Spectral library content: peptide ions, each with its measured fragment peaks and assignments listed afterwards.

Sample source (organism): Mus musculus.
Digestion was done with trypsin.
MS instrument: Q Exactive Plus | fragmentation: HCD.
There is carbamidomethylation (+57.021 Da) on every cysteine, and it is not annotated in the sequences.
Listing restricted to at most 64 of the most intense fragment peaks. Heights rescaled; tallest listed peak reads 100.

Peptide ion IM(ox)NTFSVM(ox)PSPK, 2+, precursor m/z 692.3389
101.071 12
102.056 8
110.072 17
120.081 23 imm F
129.102 23 y1-H2O+
130.086 10 y1-NH3+
136.076 13
147.113 12 y1+
159.076 7
169.133 11
175.119 18
180.102 100
185.092 7
187.144 8
197.128 15 b2-CH4SO+
201.123 11
212.103 7
215.139 12
216.098 7
226.154 7 y2-H2O+
228.134 10
243.134 7
244.100 12
244.165 22 y2+
261.127 31 b2+
262.086 15
276.101 8
286.140 7
363.132 8 M(ox)NT internal
375.166 8 b3+
385.170 6
410.241 9 y4-H2O+
428.250 33 y4+
490.278 9
505.244 6
511.285 12 y5-CH4SO+
575.287 12 y5+
674.346 18 y6+
675.318 27
686.314 6
696.319 8
697.393 15
761.383 26 y7+
765.848 7
772.372 17
774.370 6
801.367 11
825.382 7
836.888 9
837.388 12
844.458 17 y8-CH4SO+
848.465 6
872.894 6
885.458 11
908.453 25 y8+
922.928 10
923.428 12
945.503 11 y9-CH4SO+
986.508 14
1009.501 18 y9+
1042.530 7
1059.546 35 y10-CH4SO+
1106.536 7
1123.545 30 y10+
Confidence in the match: 99%

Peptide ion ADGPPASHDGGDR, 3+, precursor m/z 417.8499
101.072 17
102.056 19
110.072 95 imm H
127.087 73
129.066 12
129.103 100
130.087 14
136.076 30
141.066 59
141.103 16
147.113 15
155.082 34
159.077 38 a2+
169.098 13
175.120 55 y1+
181.098 22
187.072 36 b2+
194.093 15
195.089 26
209.092 18
217.082 11
224.103 21
234.099 11
246.156 18
252.108 18
266.163 11
267.109 11
277.130 12
284.172 17
285.144 11
295.141 18
328.641 16 y6++
372.158 29 y7++
376.689 50
383.217 14
386.193 16
387.178 30
391.184 44
404.190 52 y4+
407.677 23 y8++
408.688 31
415.174 54
432.200 65
447.194 18 y9-H2O++
456.203 89 y9++
504.730 30 y10++
508.219 21 PASHD internal
519.217 32 y5+
526.205 12
533.242 11 y11++
543.233 18
545.269 19
566.223 13
569.281 23
609.268 21
615.274 27
656.274 24 y6+
684.308 16
694.314 11
712.328 37
743.309 41 y7+
781.359 20
814.346 31 y8+
911.398 92 y9+
Confidence in the match: 99%

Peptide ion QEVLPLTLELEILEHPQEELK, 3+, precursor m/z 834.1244
175.119 39
183.149 32 LP-CO internal
185.164 12
186.123 23
187.143 18 LT-CO internal
201.123 17
208.612 14
211.144 28 LP internal
212.103 18
213.087 13
215.139 25 LT internal
230.113 28 a2+
240.098 27 b2-H2O+
241.081 18 b2-NH3+
243.133 17 LE internal
258.108 56 b2+
260.197 18 y2+
263.103 13
294.180 20 PLT-H2O internal
312.155 24
312.191 28 PLT internal
339.166 38 b3-H2O+
340.148 33 b3-NH3+
357.177 66 b3+
392.143 14
425.275 12 LPLT internal
452.250 34 b4-H2O+
453.242 13
554.318 31 PLTLE internal
646.312 16
667.405 18 PLTLEL internal
743.396 100 y6+
747.360 16
767.392 13
790.449 18
796.447 30
804.463 20
816.458 41
817.445 22
846.427 17
860.462 12 y14++
862.441 13 y7-H2O+
866.459 12
880.451 50 y7+
909.531 15
910.986 32 y15++
919.473 12
997.511 15
1005.560 12 b9-H2O+
1007.546 12 y17-NH3++
1009.499 49 y8+
1010.519 19
1016.056 57 y17++
1048.519 18
1122.580 61 y9+
1126.559 16
1235.663 45 y10+
1247.684 13 b11-H2O+
1255.588 16
1288.716 14
1326.622 24
1364.712 44 y11+
1477.786 33 y12+
1606.838 26 y13+
Confidence in the match: 99%

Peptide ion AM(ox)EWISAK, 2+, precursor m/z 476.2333
70.066 22
72.081 56
74.061 5
84.045 10 imm E-H2O
84.081 20 imm K-NH3
86.097 70 imm L/I
87.056 5
101.071 6
102.055 8 imm E
110.071 100
120.081 9
127.087 7
129.102 26 y1-H2O+
130.086 12 y1-NH3+
131.118 4
133.061 4
136.076 36
138.055 41
138.066 7
143.118 5
147.113 26 y1+
155.081 15 b2-CH4SO+
159.092 5 imm W
173.128 4
175.119 19
178.134 6
183.113 5
193.097 9
197.128 4
201.123 21 y2-NH3+
202.053 11
216.098 4
218.150 7 y2+
219.080 13 b2+
223.155 46
226.154 4
228.134 4
229.118 14
235.143 9
244.165 20
251.150 35
254.149 4
260.197 6
274.121 8
305.182 22 y3+
316.128 5
345.213 4
347.183 6
408.716 7
418.266 10 y4+
444.235 11 parent-CH4SO++
473.285 5
487.249 4
586.367 8
604.346 9 y5+
609.324 6
618.309 7
683.380 4
688.416 4
700.409 50
715.380 5 y6-H2O+
722.408 9
733.387 19 y6+
813.493 27
Confidence in the match: 99%